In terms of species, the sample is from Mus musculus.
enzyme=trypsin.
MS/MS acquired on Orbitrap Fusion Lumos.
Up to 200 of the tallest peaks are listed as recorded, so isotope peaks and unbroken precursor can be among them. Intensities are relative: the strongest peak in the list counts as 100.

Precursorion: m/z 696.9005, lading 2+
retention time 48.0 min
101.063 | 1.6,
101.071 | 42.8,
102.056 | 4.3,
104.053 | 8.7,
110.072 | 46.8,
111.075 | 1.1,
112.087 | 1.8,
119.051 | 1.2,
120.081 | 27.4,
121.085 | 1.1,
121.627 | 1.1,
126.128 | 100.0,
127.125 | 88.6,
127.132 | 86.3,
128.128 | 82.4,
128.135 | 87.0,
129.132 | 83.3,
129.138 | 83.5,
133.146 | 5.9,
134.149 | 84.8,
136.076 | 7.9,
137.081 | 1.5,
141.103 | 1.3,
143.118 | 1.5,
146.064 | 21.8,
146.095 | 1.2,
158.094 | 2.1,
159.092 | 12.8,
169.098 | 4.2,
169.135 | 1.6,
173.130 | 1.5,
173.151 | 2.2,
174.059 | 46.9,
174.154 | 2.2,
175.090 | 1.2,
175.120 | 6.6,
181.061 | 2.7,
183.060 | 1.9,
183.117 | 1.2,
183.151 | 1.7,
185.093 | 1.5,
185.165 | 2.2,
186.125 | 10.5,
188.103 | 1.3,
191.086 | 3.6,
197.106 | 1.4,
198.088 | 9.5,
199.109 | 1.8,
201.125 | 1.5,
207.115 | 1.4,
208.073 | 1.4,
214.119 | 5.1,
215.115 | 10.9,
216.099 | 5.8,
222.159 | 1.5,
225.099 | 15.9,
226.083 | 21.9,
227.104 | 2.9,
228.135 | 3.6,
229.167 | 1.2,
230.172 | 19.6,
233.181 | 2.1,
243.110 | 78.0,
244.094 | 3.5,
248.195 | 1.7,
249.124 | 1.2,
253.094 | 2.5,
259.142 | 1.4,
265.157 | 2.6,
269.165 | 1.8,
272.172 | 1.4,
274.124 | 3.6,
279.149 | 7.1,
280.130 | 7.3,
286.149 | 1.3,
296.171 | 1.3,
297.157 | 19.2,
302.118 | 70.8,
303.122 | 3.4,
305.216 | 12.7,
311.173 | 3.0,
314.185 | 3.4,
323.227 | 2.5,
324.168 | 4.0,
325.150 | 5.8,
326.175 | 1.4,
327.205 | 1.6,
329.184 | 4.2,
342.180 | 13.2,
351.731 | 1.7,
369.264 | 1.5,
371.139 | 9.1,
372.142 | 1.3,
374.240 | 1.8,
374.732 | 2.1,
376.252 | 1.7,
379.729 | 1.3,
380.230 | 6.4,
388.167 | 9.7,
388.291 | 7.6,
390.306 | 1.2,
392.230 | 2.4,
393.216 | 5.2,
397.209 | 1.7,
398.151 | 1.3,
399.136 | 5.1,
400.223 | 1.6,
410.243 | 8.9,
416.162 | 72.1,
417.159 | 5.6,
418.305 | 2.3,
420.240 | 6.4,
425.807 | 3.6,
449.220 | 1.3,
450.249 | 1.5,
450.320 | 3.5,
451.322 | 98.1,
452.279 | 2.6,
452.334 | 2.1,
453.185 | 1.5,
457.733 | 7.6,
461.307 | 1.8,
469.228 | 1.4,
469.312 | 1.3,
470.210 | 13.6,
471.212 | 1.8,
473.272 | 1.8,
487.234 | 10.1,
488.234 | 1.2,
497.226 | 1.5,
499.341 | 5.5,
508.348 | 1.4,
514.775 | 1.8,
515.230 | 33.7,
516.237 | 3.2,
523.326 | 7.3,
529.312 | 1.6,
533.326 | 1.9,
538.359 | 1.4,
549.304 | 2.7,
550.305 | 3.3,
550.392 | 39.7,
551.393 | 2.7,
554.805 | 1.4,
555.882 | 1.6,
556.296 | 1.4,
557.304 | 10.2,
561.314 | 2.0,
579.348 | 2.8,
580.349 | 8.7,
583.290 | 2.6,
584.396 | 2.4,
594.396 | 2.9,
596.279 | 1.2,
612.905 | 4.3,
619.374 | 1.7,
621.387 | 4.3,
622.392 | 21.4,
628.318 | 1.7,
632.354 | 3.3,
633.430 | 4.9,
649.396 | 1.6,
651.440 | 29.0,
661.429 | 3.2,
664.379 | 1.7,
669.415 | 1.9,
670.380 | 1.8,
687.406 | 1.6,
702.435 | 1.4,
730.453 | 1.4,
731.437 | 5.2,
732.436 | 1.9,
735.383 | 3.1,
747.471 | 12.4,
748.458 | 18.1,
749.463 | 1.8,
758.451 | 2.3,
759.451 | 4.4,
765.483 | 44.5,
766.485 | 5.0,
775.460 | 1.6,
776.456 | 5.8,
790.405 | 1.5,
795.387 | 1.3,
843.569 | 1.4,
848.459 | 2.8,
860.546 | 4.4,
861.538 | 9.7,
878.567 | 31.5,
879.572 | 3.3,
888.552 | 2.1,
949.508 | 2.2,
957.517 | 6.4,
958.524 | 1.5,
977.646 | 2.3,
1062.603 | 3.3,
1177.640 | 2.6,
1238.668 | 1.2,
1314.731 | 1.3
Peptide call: (+42.01)-MQNVINTVK(+304.21) (near certain, 99%)
Elemental formula: C54[13C]7H106N14[15N]2O18S
Calculated monoisotopic mass: 1391.7767 Da
Mass error: +7.0 ppm
Intensity explained: 73%
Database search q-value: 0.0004
Protein's organism: Mus musculus
Order not fixed by the main ion series: none
Identified fragments: 451.322 (y1) | 550.392 (y2) | 651.440 (y3) | 765.483 (y4) | 878.567 (y5) | 977.646 (y6) | 174.059 (b1) | 302.118 (b2) | 416.162 (b3) | 515.230 (b4) | 628.318 (b5) | 633.430 (y3-H2O) | 747.471 (y4-H2O) | 748.458 (y4-NH3) | 374.240 (y4-H2O++) | 374.732 (y4-NH3++) | 861.538 (y5-NH3) | 398.151 (b3-H2O) | 399.136 (b3-NH3) | 146.064 (a1) | 274.124 (a2) | 388.167 (a3) | 487.234 (a4) | 173.130 (int TV-CO) | 186.125 (int NV-CO) | 188.103 (int NT-CO) | 198.088 (int NT-H2O) | 201.125 (int TV) | 214.119 (int NV) | 215.115 (int QN-CO) | 216.099 (int NT) | 228.135 (int IN) | 243.110 (int QN) | 311.173 (int INT-H2O) | 327.205 (int NVI) | 329.184 (int INT) | 342.180 (int QNV) | 101.071 (imm Q) | 104.053 (imm M) | 305.216 (intact tag) | 126.128 (reporter) | 127.125 (reporter) | 127.132 (reporter) | 128.128 (reporter) | 128.135 (reporter) | 129.132 (reporter) | 129.138 (reporter) | 133.146 (reporter) | 134.149 (reporter) | 303.122 (b2 isotope) | 488.234 (a4 isotope) | 516.237 (b4 isotope) | 551.393 (y2 isotope) | 749.463 (y4-NH3 isotope) | 766.485 (y4 isotope) | 879.572 (y5 isotope)
Further peaks fit a co-eluting peptide: (+304.21)-FQPVHDLTIGVEFGAR (3+), giving 175.120 (y1) | 450.249 (y4) | 735.383 (y7) | 949.508 (y9) | 1062.603 (y10)